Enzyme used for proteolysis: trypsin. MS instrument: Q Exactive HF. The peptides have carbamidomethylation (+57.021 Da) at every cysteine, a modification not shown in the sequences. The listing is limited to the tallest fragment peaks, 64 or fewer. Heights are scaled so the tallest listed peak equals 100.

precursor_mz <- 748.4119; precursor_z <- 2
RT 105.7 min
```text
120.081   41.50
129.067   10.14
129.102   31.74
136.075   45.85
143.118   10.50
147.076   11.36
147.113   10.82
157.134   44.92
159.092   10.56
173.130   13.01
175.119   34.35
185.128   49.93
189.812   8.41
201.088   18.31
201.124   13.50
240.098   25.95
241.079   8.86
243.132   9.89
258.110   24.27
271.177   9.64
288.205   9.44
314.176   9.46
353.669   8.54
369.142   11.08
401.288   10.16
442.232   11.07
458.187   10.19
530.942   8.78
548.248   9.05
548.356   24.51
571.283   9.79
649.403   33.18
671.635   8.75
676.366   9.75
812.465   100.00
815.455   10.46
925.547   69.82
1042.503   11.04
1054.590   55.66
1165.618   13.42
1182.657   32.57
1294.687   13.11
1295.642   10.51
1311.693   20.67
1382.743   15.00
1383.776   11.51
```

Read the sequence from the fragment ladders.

The precursor has m/z 748.4119 and charge 2+, which gives a neutral mass of 1494.809 Da.

We read the y series from the C-terminus, starting from water plus a proton (19.018):
y1 175.119: +156.101 = R
y2 288.205: +113.086 = L/I
y3 401.288: +113.083 = L/I
y4 548.356: +147.068 = F
y5 649.403: +101.047 = T
y6 812.465: +163.062 = Y
y7 925.547: +113.082 = L/I
y8 1054.590: +129.043 = E
y9 1182.657: +128.067 = Q
y10 1311.693: +129.036 = E
y11 1382.743: +71.050 = A
From the last y ion up to MH+: 113.07 = L/I

Series: b; read from: N-terminus; start: a proton (1.007):
b2 185.128: +184.121 = a gap (could be A + L/I, in either order)
b3 314.176: +129.048 = E
b4 442.232: +128.056 = Q
b5 571.283: +129.051 = E

Matched to LAEQEIYTFLIR, 1494.808 Da calc. The ladders do not distinguish L from I.

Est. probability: 0.99
Identified fragments: 120.08 imm(F) | 136.08 imm(Y) | 157.13 a2 | 175.12 y1 | 185.13 b2 | 201.09 internal-AE | 240.10 internal-EQ-H2O | 243.13 internal-EI | 258.11 internal-EQ | 271.18 y2-NH3 | 288.21 y2 | 314.18 b3 | 401.29 y3 | 442.23 b4 | 458.19 internal-AEQE | 548.36 y4 | 571.28 b5 | 649.40 y5 | 812.47 y6 | 925.55 y7 | 1054.59 y8 | 1165.62 y9-NH3 | 1182.66 y9 | 1294.69 y10-NH3 | 1311.69 y10 | 1382.74 y11